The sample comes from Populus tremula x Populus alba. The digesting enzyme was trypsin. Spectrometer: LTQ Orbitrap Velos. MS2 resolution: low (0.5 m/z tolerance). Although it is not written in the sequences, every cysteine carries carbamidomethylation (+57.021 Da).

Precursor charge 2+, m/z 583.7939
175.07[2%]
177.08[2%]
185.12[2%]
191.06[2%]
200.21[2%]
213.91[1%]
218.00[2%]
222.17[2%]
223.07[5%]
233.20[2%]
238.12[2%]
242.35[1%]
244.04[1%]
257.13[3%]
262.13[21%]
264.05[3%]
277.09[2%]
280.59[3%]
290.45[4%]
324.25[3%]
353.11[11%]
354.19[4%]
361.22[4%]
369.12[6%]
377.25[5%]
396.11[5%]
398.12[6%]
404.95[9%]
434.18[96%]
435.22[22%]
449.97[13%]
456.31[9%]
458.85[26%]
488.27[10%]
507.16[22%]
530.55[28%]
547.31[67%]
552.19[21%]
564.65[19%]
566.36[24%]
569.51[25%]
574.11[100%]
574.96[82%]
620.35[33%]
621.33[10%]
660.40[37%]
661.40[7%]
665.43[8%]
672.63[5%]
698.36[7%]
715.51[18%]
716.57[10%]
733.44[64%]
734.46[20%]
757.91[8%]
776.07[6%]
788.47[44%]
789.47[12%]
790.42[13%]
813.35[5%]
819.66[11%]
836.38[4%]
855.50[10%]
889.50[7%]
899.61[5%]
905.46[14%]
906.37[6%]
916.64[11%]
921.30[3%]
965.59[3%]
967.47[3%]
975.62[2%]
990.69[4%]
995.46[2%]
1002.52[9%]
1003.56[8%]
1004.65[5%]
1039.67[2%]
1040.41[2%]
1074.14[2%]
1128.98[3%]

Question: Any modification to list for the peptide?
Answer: No, there is none to report.

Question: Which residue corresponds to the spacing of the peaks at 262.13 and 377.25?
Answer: A residue mass of 115.03, that of aspartate (D), matches the observed gap of 115.12.

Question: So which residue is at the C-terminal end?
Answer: Arginine [R].

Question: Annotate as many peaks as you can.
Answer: {"a2": 223.07, "y2": 262.13, "b3-18": 361.22, "y3": 377.25, "y4": 434.18, "y4 isotope": 435.22, "y8-18^2": 449.97, "y8^2": 458.85, "b4": 507.16, "y5": 547.31, "b5": 620.35, "b5 isotope": 621.33, "y6": 660.40, "y6 isotope": 661.40, "b6": 733.44, "b6 isotope": 734.46, "y7": 788.47, "y7 isotope": 789.47, "b7": 790.42, "b8": 905.46, "b8 isotope": 906.37, "y8": 916.64}

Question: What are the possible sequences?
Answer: YSQQLIGDSR
Confidence: 99%